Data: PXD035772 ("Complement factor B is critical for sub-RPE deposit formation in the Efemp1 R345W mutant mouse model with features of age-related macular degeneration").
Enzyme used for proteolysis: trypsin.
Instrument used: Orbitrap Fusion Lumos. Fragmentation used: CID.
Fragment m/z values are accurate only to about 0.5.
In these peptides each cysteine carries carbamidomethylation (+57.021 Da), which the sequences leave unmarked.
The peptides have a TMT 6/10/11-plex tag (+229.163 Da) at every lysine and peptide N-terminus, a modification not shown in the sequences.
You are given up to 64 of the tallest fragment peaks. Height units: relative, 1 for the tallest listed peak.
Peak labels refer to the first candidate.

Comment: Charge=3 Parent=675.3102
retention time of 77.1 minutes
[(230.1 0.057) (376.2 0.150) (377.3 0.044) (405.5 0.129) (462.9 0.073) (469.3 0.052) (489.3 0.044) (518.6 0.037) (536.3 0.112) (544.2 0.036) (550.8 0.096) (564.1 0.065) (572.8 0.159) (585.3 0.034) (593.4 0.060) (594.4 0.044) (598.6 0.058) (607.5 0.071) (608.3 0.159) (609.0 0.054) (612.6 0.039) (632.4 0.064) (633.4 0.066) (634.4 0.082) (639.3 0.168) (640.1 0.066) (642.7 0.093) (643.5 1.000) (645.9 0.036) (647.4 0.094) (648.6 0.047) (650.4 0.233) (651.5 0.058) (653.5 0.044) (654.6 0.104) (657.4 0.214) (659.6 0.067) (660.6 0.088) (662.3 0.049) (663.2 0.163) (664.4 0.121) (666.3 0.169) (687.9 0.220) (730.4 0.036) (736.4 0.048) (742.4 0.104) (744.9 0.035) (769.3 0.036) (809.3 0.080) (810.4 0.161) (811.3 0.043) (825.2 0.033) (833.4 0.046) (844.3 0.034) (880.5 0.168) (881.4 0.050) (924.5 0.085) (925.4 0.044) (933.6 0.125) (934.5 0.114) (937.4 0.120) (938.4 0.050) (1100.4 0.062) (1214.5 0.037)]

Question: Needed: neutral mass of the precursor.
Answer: It is 2022.909 Da, since (m/z − 1.00728) × 3 gives that value.

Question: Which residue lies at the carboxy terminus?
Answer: Residue: lysine (K).

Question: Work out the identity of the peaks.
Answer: y(1) +K 376.2; y(2) +C 536.3; y(3) +G 593.4; y(4) +G 650.4; y(5) +C 810.4; y(6) +N 924.5; y(6) 2+ 462.9; y(7) 2+ +Y 544.2; y(8) 2+ +G 572.8; b(4) 662.3; b(6) +FA 880.5; b(7) +G 937.4; b(7) 2+ 469.3; b(8) +Y 1100.4; b(8) 2+ 550.8; b(9) +N 1214.5; b(10) 2+ +C 687.9; b(12) 2+ +GG 744.9; y(4)-H2O 632.4; y(4)-NH3 633.4; a(4) 634.4; y(1) M+1 377.3; y(4) M+1 651.5; y(5) M+1 811.3; b(6) M+1 881.4; y(6) M+1 925.4; b(7) M+1 938.4

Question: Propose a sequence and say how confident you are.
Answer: CTGNFAGYNCGGCK - 99%

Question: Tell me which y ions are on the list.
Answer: y1, y2, y3, y4, y5, y6, y7 and y8.

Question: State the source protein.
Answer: L-dopachrome tautomerase (Dct, P29812), residues 97 to 110.